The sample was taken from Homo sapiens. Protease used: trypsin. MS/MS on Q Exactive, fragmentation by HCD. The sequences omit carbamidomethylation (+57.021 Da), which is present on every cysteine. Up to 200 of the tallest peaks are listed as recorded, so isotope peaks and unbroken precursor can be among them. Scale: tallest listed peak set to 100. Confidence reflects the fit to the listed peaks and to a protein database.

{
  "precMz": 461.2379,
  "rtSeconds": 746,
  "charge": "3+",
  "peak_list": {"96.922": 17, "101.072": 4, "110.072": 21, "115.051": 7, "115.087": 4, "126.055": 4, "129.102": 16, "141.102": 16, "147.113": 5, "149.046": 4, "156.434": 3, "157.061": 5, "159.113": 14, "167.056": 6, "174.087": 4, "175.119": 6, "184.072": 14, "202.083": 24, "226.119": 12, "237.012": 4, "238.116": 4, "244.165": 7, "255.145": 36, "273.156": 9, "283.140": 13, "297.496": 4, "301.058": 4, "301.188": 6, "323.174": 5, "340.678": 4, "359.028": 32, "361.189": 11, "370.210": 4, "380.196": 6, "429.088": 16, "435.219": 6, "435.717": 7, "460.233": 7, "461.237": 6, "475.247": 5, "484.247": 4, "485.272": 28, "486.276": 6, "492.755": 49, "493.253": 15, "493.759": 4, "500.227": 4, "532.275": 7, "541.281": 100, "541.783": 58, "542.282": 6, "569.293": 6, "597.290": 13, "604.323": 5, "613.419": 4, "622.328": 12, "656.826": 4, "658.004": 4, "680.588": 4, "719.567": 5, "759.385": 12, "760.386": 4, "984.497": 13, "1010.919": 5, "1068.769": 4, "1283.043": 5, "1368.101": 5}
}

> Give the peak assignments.
y1 = 147.11 | y2 = 244.17 | y3 = 301.19 | y5 = 485.27 | y6 = 622.33 | y7 = 759.39 | y7(2+) = 380.20 | y9 = 984.50 | y9(2+) = 492.76 | y10(2+) = 541.28 | b2 = 115.05 | b3 = 202.08 | y1-18 = 129.10 | y4-18 = 370.21 | y6-18 = 604.32 | y8-18(2+) = 435.22 | y8-17(2+) = 435.72 | y9-17(2+) = 484.25 | y10-18(2+) = 532.28 | b3-18 = 184.07 | b4-18 = 283.14 | a3 = 174.09 | parent(3+) = 461.24 | int(PQ) = 226.12 | int(PPQ) = 323.17 | int(PPQH) = 460.23 | int(PPQHH) = 597.29 | immonium Q = 101.07 | immonium H = 110.07 | y5 M+1 = 486.28 | y9(2+) M+1 = 493.25 | y9(2+) M+2 = 493.76 | y10(2+) M+1 = 541.78 | y10(2+) M+2 = 542.28 | y7 M+1 = 760.39

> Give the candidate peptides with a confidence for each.
GGSVPPQHHPSGPK - very strong, 99%

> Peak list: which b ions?
b2 and b3.

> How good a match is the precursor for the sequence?
Calculated m/z: 461.2372; error: +1.5 ppm.

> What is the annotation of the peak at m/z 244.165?
That's y2 at m/z 244.165, in other words the last 2 residues (PK), charge 1+.